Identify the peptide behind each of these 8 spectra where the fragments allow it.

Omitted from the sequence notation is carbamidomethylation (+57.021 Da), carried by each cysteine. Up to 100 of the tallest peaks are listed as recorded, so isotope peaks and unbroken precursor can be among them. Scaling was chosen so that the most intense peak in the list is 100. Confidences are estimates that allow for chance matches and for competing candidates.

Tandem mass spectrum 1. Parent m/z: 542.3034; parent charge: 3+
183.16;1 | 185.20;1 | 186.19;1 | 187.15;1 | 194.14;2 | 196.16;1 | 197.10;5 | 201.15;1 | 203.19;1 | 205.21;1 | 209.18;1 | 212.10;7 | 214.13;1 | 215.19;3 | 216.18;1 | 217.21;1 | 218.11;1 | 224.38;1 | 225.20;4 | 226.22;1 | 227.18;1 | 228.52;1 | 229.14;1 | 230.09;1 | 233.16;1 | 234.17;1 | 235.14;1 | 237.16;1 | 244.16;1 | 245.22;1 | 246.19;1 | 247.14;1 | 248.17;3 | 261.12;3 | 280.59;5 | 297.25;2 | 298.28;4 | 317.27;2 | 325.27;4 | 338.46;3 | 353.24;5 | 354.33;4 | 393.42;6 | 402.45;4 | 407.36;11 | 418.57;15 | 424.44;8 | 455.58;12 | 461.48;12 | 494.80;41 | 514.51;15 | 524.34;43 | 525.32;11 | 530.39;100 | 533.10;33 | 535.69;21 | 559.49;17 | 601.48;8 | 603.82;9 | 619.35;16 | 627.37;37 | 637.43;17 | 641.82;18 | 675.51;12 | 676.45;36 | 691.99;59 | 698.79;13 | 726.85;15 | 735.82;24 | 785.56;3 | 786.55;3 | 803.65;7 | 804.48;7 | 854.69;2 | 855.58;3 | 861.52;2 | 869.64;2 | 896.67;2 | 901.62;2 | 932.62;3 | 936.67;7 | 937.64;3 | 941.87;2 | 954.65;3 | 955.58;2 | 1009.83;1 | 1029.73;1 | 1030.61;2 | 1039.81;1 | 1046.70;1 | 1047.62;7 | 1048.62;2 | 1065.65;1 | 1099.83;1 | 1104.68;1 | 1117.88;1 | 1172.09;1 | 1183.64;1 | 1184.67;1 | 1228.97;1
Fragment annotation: 212.10 [y2]; 325.27 [y3]; 424.44 [y4]; 675.51 [y6]; 338.46 [y6 2+]; 803.65 [y7]; 402.45 [y7 2+]; 494.80 [y9 2+]; 559.49 [y10 2+]; 627.37 [y11 2+]; 691.99 [y12 2+]; 637.43 [b5]; 533.10 [b9 2+]; 601.48 [b10 2+]; 735.82 [b13 2+]; 194.14 [y2-H2O]; 407.36 [y4-NH3]; 785.56 [y7-H2O]; 393.42 [y7-H2O 2+]; 225.20 [b2-H2O]; 619.35 [b5-H2O]; 676.45 [b6-H2O]; 804.48 [b7-H2O]; 932.62 [b8-H2O]; 1047.62 [b9-H2O]; 524.34 [b9-H2O 2+]; 641.82 [b11-H2O 2+]; 726.85 [b13-H2O 2+]; 215.19 [a2]; 1048.62 [b9-H2O isotope]
Best match: ELEK(+8.01)EGQQDK(+8.01)VIGK(+8.01) - 99%
Modified residues: a heavy SILAC label on K4, a heavy SILAC label on K10 and a heavy SILAC label on K14; Backbone bonds with an ion: 11 of 13; Species: Staphylococcus aureus

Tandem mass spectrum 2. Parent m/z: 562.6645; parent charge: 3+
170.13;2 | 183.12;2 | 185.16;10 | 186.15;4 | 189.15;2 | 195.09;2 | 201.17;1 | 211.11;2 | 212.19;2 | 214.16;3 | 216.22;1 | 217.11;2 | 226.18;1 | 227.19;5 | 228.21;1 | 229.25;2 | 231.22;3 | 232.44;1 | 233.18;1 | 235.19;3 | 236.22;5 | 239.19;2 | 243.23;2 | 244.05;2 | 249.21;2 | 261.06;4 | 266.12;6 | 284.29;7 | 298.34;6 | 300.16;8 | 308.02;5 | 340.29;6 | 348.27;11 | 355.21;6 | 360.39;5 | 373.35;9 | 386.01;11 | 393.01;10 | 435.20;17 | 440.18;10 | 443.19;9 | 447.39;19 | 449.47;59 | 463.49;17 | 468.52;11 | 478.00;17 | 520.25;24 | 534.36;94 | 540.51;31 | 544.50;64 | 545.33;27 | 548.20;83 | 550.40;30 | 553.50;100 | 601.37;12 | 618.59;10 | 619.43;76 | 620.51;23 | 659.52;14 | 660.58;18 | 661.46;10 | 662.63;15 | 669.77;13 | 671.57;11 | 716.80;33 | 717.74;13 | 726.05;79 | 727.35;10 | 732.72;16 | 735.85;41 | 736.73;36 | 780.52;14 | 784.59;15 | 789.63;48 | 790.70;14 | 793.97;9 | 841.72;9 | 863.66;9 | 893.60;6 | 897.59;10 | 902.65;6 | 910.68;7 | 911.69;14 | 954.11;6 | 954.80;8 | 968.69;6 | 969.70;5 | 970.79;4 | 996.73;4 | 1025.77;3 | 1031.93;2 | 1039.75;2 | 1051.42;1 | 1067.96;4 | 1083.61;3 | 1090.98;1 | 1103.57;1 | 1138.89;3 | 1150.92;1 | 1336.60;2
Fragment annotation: 185.16 [y1]; 348.27 [y2]; 447.39 [y3]; 619.43 [y5]; 789.63 [y7]; 902.65 [y8]; 726.05 [y13 2+]; 793.97 [y14 2+]; 236.22 [b2]; 784.59 [b7]; 393.01 [b7 2+]; 897.59 [b8]; 449.47 [b8 2+]; 954.80 [b9]; 478.00 [b9 2+]; 534.36 [b10 2+]; 1138.89 [b11]; 601.37 [y5-H2O]; 659.52 [y12-H2O 2+]; 540.51 [b5-H2O]; 790.70 [y7 isotope]
Best match: VK(+8.01)DK(+8.01)APEIGLATVYR(+10.01) - 99%
Modified residues: a heavy SILAC label on K2, a heavy SILAC label on K4 and a heavy SILAC label on R15; Backbone bonds with an ion: 10 of 14; Species: Staphylococcus aureus

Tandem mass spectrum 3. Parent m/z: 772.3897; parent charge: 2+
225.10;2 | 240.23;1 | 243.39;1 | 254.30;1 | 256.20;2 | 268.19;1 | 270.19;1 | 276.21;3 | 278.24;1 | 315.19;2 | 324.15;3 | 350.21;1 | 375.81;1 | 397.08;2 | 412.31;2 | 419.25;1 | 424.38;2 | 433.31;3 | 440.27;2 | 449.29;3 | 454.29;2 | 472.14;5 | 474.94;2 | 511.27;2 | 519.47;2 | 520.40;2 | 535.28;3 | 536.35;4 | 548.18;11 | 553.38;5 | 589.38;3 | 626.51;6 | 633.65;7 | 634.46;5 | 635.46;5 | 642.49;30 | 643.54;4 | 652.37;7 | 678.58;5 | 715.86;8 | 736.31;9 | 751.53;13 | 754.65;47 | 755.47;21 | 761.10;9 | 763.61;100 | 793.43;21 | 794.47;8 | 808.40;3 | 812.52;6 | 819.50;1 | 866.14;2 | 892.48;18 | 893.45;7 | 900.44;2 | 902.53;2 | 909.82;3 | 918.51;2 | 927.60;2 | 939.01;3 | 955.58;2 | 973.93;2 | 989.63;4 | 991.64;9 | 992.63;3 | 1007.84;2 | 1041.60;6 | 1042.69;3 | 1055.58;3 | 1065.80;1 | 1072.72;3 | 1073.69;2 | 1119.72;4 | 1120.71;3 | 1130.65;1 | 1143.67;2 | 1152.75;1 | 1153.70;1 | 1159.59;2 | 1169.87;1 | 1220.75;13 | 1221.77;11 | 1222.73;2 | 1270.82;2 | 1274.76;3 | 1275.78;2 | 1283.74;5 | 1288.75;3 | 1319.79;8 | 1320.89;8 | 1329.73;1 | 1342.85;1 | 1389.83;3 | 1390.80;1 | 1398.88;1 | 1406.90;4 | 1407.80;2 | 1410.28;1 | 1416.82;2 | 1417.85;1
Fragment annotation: 256.20 [y2]; 736.31 [y6]; 793.43 [y7]; 892.48 [y8]; 991.64 [y9]; 1119.72 [y10]; 1220.75 [y11]; 1319.79 [y12]; 1406.90 [y13]; 324.15 [b3]; 553.38 [b5]; 652.37 [b6]; 751.53 [b7]; 808.40 [b8]; 1072.72 [b10]; 1288.75 [b12]; 1389.83 [y13-NH3]; 535.28 [b5-H2O]; 536.35 [b5-NH3]; 1055.58 [b10-NH3]; 1270.82 [b12-H2O]; 763.61 [parent-H2O 2+]; 794.47 [y7 isotope]; 893.45 [y8 isotope]; 992.63 [y9 isotope]; 1073.69 [b10 isotope]; 1120.71 [y10 isotope]; 1221.77 [y11 isotope]; 1320.89 [y12 isotope]; 1390.80 [y13-NH3 isotope]; 1407.80 [y13 isotope]
Best match: HSVTQVVGTYSEAR(+10.01) - 99%
Modified residues: a heavy SILAC label on R14; Backbone bonds with an ion: 10 of 13; Species: Staphylococcus aureus

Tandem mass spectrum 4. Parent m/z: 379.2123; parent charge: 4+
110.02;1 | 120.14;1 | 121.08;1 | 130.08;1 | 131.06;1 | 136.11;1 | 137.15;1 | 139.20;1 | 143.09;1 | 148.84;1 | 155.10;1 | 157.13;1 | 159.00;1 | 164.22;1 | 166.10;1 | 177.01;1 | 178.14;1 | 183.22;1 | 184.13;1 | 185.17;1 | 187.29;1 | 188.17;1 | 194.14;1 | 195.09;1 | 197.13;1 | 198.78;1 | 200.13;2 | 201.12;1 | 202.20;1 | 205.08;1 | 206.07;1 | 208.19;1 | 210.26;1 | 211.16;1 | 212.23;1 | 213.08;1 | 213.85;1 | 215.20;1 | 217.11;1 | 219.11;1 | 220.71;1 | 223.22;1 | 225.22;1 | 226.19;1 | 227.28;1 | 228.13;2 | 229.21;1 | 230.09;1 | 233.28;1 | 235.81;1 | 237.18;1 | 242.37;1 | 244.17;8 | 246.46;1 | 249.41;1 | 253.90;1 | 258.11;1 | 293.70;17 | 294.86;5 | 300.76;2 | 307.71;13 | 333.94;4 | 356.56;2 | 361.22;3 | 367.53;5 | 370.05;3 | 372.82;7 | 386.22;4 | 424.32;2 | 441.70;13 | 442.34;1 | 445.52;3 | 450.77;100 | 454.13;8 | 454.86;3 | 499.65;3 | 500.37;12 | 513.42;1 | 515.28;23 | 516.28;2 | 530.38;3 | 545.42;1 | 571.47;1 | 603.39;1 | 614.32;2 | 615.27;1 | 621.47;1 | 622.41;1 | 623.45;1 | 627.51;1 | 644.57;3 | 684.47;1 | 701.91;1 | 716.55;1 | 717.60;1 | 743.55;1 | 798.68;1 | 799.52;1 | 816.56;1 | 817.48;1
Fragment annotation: 386.22 [y6 2+]; 450.77 [y7 2+]; 500.37 [y8 2+]; 333.94 [y8 3+]; 515.28 [b4]; 614.32 [b5]; 307.71 [b5 2+]; 441.70 [y7-H2O 2+]; 516.28 [b4 isotope]; 615.27 [b5 isotope]
Best match: IQCIVEAEHLK(+8.01)R(+10.01) - 65%

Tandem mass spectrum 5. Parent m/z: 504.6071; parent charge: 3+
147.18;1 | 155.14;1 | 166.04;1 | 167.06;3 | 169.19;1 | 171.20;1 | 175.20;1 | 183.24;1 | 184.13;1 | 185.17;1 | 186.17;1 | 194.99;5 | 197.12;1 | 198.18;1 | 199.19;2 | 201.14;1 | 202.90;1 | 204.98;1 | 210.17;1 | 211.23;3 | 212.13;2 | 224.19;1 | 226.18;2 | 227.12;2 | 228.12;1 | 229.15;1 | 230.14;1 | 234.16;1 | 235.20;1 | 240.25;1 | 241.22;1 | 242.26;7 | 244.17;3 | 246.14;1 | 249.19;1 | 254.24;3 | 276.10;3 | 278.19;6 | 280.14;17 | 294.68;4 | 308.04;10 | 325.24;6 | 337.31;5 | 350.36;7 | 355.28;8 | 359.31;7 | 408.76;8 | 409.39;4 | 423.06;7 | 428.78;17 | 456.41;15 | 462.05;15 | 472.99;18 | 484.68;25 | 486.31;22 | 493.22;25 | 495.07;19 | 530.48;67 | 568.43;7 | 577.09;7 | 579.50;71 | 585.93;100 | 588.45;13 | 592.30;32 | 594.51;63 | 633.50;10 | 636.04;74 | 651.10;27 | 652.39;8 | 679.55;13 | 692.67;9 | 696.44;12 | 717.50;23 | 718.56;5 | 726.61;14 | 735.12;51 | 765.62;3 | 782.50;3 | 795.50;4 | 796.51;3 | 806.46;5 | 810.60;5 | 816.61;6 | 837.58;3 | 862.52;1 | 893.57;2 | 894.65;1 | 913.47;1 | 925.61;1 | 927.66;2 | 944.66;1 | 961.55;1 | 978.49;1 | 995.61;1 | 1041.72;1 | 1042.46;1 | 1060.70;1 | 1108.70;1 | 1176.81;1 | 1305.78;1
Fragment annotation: 276.10 [y2]; 588.45 [y5]; 294.68 [y5 2+]; 717.50 [y6]; 359.31 [y6 2+]; 816.61 [y7]; 408.76 [y7 2+]; 472.99 [y8 2+]; 530.48 [y9 2+]; 594.51 [y10 2+]; 651.10 [y11 2+]; 679.55 [y12 2+]; 325.24 [b3]; 568.43 [b5]; 696.44 [b6]; 795.50 [b7]; 350.36 [y6-H2O 2+]; 718.56 [y6 isotope]
Best match: (+26.02)-QGLQDQVEALKEK - 85%
Modified residues: an acetaldehyde adduct on the N-terminus; Backbone bonds with an ion: 9 of 12; Species: Staphylococcus aureus

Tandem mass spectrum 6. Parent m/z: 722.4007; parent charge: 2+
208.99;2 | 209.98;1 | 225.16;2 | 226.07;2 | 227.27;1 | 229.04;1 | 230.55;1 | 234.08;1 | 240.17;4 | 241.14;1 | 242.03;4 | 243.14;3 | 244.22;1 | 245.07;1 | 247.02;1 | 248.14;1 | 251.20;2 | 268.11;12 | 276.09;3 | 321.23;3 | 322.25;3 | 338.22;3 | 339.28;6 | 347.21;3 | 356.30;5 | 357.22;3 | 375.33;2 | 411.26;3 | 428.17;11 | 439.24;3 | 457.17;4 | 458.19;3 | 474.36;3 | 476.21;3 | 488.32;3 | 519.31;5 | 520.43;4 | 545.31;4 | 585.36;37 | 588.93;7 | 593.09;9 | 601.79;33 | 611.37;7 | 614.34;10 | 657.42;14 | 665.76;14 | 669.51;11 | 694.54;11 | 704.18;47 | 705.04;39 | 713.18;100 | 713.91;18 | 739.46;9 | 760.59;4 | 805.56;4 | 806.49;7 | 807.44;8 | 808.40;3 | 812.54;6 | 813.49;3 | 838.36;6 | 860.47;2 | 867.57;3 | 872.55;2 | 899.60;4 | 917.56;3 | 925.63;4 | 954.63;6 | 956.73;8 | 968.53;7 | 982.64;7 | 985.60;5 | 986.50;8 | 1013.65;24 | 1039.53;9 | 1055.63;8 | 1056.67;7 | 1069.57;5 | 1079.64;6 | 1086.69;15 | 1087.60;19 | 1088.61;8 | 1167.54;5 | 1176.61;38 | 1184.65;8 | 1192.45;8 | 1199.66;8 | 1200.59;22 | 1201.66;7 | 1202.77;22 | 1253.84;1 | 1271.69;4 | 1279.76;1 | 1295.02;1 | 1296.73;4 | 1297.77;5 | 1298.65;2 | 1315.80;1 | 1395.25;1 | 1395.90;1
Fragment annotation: no assignments
Best match: unknown

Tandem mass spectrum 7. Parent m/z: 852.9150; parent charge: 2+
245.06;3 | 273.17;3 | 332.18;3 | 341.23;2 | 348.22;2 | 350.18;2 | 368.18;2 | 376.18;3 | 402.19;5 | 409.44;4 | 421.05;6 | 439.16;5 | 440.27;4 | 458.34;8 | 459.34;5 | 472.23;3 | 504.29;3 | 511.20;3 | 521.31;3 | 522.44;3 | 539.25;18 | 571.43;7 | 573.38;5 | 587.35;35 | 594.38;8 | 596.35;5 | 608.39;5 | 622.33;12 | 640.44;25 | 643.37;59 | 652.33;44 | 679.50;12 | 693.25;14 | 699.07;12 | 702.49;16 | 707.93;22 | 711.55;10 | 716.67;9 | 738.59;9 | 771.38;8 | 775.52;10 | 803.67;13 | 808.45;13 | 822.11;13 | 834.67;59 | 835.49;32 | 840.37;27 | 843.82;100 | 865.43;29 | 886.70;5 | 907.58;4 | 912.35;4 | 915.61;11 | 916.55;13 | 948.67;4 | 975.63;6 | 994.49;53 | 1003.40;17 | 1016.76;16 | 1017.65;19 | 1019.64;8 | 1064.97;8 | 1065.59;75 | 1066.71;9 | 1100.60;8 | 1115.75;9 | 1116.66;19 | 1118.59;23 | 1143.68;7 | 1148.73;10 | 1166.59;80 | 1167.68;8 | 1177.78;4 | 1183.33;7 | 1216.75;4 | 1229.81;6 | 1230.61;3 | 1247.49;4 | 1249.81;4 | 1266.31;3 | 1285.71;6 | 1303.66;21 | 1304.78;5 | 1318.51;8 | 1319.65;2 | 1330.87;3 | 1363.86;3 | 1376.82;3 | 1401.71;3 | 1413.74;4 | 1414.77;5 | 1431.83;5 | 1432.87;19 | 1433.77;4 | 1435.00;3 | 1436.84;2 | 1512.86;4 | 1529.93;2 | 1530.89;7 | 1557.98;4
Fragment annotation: 458.34 [y4]; 587.35 [y5]; 702.49 [y6]; 865.43 [y7]; 994.49 [y8]; 1065.59 [y9]; 1166.59 [y10]; 1303.66 [y11]; 652.33 [y11 2+]; 1432.87 [y12]; 273.17 [b2]; 402.19 [b3]; 539.25 [b4]; 640.44 [b5]; 711.55 [b6]; 840.37 [b7]; 1003.40 [b8]; 1118.59 [b9]; 1247.49 [b10]; 1318.51 [b11]; 1285.71 [y11-H2O]; 643.37 [y11-H2O 2+]; 1414.77 [y12-H2O]; 521.31 [b4-H2O]; 622.33 [b5-H2O]; 693.25 [b6-H2O]; 1413.74 [b12-H2O]; 1512.86 [b13-H2O]; 511.20 [a4]; 843.82 [parent-H2O 2+]; 1066.71 [y9 isotope]; 1167.68 [y10 isotope]; 1304.78 [y11 isotope]; 1319.65 [b11 isotope]; 1433.77 [y12 isotope]
Best match: (+26.02)-VFEHTAEYDEAIVR - 70%

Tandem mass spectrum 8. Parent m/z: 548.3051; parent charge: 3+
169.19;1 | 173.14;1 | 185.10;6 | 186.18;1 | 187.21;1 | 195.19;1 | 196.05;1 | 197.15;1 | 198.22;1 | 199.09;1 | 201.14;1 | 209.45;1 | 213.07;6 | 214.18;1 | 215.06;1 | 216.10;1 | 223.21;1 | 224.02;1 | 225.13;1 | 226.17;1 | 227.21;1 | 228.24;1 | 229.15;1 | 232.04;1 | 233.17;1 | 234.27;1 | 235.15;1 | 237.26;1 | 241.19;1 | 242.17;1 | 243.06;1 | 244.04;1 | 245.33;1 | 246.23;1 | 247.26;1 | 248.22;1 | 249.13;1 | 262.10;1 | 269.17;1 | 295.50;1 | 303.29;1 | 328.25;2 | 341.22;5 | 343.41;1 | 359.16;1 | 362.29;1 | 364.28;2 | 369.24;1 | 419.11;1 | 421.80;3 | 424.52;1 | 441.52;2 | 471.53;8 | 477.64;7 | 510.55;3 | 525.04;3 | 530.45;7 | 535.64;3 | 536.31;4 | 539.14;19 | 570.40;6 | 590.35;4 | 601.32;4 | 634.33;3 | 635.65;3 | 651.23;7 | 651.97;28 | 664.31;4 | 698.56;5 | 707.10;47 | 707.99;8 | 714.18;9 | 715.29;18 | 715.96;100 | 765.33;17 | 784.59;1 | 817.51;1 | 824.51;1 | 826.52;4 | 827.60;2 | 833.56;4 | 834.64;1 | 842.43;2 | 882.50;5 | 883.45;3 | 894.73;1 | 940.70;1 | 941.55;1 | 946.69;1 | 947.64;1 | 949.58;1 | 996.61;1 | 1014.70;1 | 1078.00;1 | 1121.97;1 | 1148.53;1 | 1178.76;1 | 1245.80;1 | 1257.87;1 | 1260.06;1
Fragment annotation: 601.32 [y5]; 570.40 [y10 2+]; 651.97 [y11 2+]; 715.96 [y12 2+]; 477.64 [y12 3+]; 765.33 [y13 2+]; 213.07 [b2]; 341.22 [b3]; 826.52 [b7]; 707.10 [y12-H2O 2+]; 471.53 [y12-H2O 3+]; 185.10 [a2]; 827.60 [b7 isotope]
Best match: IVQYGK(+8.01)ETDGYILK(+8.01) - 99%
Modified residues: a heavy SILAC label on K6 and a heavy SILAC label on K14; Backbone bonds with an ion: 6 of 13; Species: Staphylococcus aureus

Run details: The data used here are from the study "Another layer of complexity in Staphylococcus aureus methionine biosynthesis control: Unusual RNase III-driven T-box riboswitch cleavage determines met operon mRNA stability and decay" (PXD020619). The sample comes from Staphylococcus aureus subsp. aureus str. Newman. Digestion enzyme: trypsin. Fragments were measured at unit resolution, so match them within 0.5 m/z.